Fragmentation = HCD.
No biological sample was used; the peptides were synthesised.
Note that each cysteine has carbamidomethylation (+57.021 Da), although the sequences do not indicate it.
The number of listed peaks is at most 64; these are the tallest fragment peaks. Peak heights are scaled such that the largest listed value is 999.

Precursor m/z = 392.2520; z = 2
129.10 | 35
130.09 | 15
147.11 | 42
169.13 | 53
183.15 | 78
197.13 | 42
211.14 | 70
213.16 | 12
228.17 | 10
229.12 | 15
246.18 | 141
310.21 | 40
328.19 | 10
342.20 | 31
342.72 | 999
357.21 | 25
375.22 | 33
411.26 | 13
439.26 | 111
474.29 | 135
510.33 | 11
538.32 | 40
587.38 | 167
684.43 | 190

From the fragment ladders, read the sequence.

In neutral form, the 2+ precursor at m/z 392.2520 has a mass of 782.489 Da.

In the y series, reading runs from the C-terminus and begins at water plus a proton (19.018):
y1 147.11: +128.09 = K
y2 246.18: +99.07 = V
y3 375.22: +129.04 = E
y4 474.29: +99.07 = V
y5 587.38: +113.09 = L/I
y6 684.43: +97.05 = P
Spacing between the final y ion and MH+: 99.07 = V

b series | from N-terminus | start H+ (1.007):
b2 197.13: +196.12 = a gap, perhaps P + V
b3 310.21: +113.08 = L/I
b5 538.32: +228.11 = a gap, perhaps D + L/I, or E + V, or M + P
Last b -> MH+ - H2O (whole peptide): 227.17 = a gap, perhaps K + V

The sequence assigned to this spectrum is VPLVEVK, and its computed mass is 782.490 Da. The steps do not tell L from I, so the letters chosen there are not shown by the ladders.

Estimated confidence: high, 99%
Annotation: 147.11 is y1+, 246.18 is y2+, 375.22 is y3+, 474.29 is y4+, 587.38 is y5+, 684.43 is y6+, 342.72 is y6++, 197.13 is b2+, 310.21 is b3+, 538.32 is b5+, 129.10 is y1-H2O+, 130.09 is y1-NH3+, 228.17 is y2-H2O+, 357.21 is y3-H2O+, 169.13 is a2+, 510.33 is a5+, 183.15 is int PL-CO, 211.14 is int PL, 213.16 is int LV, 229.12 is int VE, 328.19 is int VEV, 342.20 is int LVE, 439.26 is int PLVE